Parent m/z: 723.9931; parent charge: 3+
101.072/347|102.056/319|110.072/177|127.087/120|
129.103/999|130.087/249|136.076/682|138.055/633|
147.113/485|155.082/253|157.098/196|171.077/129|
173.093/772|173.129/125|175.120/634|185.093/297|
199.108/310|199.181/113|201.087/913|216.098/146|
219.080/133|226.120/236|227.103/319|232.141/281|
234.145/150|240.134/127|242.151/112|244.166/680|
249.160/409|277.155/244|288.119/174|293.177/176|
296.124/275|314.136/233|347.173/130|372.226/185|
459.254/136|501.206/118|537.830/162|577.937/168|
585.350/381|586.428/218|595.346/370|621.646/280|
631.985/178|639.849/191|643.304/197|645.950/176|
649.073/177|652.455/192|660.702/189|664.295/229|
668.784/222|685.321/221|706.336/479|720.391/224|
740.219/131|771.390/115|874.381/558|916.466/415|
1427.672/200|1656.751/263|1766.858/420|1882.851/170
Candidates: {"AESPESSAIES(ph)TQSTPQKGR": "25%", "AESPESSAIESTQS(ph)TPQKGR": "25%", "AESPESSAIESTQST(ph)PQKGR": "10%", "AESPESSAIEST(ph)QSTPQKGR": "5%"}
The fragments leave the site open.
Peak assignments for the first candidate: immonium Q (101.07), immonium E (102.06), a2+ (173.09), y1+ (175.12), b2+ (201.09), y2+ (232.14), b3+ (288.12), y5++ (293.18), int. ESP-H2O (296.12), int. ESP (314.14), y5+ (585.35), y12++ (706.34), y15+ (1656.75), y17+ (1882.85)

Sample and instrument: This one is from Homo sapiens. The study maps chromatin-bound STAG1 (SA1) interaction partners in HCT116 cells with and without acute auxin-induced RAD21 (cohesin) degradation. SA1 immunoprecipitations from untreated, auxin-treated, control siRNA and SA1 siRNA cells, plus IgG mock pulldowns, were compared by label-free quantification in three biological replicates. For digestion, trypsin was used. The instrument was Q Exactive. The software merged each recognised isotope cluster into one peak at charge 1.